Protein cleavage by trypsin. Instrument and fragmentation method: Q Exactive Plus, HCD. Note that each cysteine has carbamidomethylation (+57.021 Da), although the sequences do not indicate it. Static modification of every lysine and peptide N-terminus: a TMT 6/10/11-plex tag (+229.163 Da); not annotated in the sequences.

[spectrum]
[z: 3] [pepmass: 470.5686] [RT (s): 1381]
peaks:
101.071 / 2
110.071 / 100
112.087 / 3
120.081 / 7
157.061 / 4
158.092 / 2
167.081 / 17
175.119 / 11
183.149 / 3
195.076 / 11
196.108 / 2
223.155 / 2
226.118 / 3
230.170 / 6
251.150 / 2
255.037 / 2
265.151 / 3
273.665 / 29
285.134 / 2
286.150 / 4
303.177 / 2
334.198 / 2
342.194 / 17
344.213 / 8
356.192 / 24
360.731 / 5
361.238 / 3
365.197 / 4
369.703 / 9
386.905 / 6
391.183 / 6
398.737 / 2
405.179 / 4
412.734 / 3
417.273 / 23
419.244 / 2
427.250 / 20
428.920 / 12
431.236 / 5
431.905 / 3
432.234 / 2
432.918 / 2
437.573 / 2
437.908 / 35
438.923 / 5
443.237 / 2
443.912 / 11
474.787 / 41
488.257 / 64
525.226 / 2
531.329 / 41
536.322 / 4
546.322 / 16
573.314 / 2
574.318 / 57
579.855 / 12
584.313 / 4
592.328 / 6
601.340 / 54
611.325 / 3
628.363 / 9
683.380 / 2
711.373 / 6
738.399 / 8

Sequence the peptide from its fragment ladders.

The precursor ion at m/z 470.5686 carries charge 3+, so its neutral mass is 1408.684 Da.

We read the y series from the C-terminus, starting from water plus a proton (19.018):
y1 175.119: +156.101 = R
y2 303.177: +128.058 = Q
y3 431.236: +128.059 = Q
y4 488.257: +57.021 = G
y5 601.340: +113.083 = L/I
y6 738.399: +137.059 = H
Remaining mass between the last y ion and MH+: 671.29 = residues left unassigned

Series: b; read from: N-terminus; start: a proton (1.007):
b1 344.213: +343.206 = N with the terminal +229.16
b2 525.226: +181.013 = T(+79.97)

Joining the ladders at b 525.226 and y 738.399: 147.07 = F

The matched peptide reads NT(+79.97)FHLGQQR and has a calculated mass of 1408.682 Da. Note that the steps do not separate L from I.

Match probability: 99%
Ion assignments:
- 175.12: y1
- 303.18: y2
- 431.24: y3
- 488.26: y4
- 601.34: y5
- 738.40: y6
- 369.70: y6 2+
- 443.24: y7 2+
- 344.21: b1
- 525.23: b2
- 405.18: b4 2+
- 158.09: y1-NH3
- 286.15: y2-NH3
- 584.31: y5-NH3
- 427.25: b2-H3PO4
- 574.32: b3-H3PO4
- 711.37: b4-H3PO4
- 356.19: b4-H3PO4 2+
- 412.73: b5-H3PO4 2+
- 437.91: precursor-H3PO4 3+
- 223.16: HL-CO internal
- 251.15: HL internal
- 285.13: FH internal
- 101.07: immonium Q
- 110.07: immonium H
- 112.09: immonium R-NH3
- 120.08: immonium F
- 230.17: tag ion